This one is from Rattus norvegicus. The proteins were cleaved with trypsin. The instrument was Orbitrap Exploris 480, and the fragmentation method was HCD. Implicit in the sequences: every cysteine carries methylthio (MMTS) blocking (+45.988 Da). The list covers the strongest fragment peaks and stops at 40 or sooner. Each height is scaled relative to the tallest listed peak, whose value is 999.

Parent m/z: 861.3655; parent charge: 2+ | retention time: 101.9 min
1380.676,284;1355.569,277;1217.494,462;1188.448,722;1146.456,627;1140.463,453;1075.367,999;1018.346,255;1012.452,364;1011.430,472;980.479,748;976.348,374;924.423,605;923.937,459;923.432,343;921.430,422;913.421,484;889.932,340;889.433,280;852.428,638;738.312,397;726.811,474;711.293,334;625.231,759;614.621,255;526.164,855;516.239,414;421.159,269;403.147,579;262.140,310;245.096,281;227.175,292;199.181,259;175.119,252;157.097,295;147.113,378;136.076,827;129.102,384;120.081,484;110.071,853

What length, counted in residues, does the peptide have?
Its length is 15 residues.

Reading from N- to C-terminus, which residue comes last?
K, that is, lysine.

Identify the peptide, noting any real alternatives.
* [-17.0265]-QASPSQESWIVCDDK [0.99]

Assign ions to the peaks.
129.102 is y1-H2O+, 147.113 is y1+, 262.140 is y2+, 526.164 is y4+, 625.231 is y5+, 711.293 is b7+, 726.811 is y12++, 738.312 is y6+, 1011.430 is y8+, 1140.463 is y9+, 1355.569 is y11+

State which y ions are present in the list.
y1, y2, y4, y5, y6, y8, y9, y11 and y12.

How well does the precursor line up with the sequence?
The error is +5.3 ppm, given a calculated m/z of 861.3609.